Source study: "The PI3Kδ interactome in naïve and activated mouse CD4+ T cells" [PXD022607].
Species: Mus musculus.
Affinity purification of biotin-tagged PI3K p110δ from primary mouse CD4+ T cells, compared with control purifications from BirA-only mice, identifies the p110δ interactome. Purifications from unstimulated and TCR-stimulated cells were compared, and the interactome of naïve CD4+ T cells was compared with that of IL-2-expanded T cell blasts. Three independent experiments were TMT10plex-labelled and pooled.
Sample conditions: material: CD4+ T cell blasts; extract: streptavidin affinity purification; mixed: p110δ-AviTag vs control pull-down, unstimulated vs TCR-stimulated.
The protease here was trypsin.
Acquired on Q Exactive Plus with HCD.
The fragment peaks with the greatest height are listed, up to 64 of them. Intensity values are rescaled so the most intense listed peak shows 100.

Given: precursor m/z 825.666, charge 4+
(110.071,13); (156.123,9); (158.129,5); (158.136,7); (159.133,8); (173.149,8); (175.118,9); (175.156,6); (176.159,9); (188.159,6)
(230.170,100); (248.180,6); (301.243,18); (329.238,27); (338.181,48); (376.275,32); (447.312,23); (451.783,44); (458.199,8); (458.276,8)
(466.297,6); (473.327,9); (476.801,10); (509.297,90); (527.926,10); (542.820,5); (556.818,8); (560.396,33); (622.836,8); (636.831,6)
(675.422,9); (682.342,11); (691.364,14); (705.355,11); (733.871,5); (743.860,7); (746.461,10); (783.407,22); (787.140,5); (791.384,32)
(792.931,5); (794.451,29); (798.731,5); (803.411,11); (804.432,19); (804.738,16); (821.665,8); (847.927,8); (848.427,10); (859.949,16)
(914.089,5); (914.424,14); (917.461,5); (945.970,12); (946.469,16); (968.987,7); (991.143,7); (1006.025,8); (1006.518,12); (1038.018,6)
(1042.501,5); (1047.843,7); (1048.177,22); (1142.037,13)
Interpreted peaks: y1 +K(tmt) at 376.275, y2 +A at 447.312, y3 +L at 560.396, y4 +D at 675.422, y5 +A at 746.461, y6++ +R at 451.783, y7++ +D at 509.297, y10++ +C(cam)AD at 682.342, y12++ +LE at 803.411, y13++ +L at 859.949, y14++ +D at 917.461, y15++ +G at 945.970, y21+++ at 991.143, b1 +(tmt)-V at 329.238, b2 +H at 466.297, b4++ +K(tmt)E at 476.801, b5++ +C(cam) at 556.818, b6++ +C(cam) at 636.831, b7++ +H at 705.355, b8++ +G at 733.871, b9++ +D at 791.384, b9+++ at 527.926, b10++ +L at 847.927, b12++ +LE at 968.987, b15++ +C(cam)AD at 1142.037, b19+++ at 914.089, a1 at 301.243, ADDR internal at 458.199, imm. H at 110.071, tag ion at 230.170, b10++ isotope at 848.427, b19+++ isotope at 914.424, y15++ isotope at 946.469
Possible sequences:
  (tmt)-VHK(tmt)EC(cam)C(cam)HGDLLEC(cam)ADDRADLAK(tmt) - near certain, 99%
Modified residues: a TMT 6/10/11-plex tag on the N-terminus, a TMT 6/10/11-plex tag on K3, carbamidomethylation on C5, carbamidomethylation on C6, carbamidomethylation on C13 and a TMT 6/10/11-plex tag on K22; Chemical formula: C129[13C]12H230N37[15N]3O44S3; Explained intensity: 65%; Cleavages seen: 17 of 21; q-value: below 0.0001; Protein: Albumin (ALB, P02769); Position in protein: 264-285; Species: Bos taurus; Residues the ladder does not order: K3-E4, L11-E12, C13-D15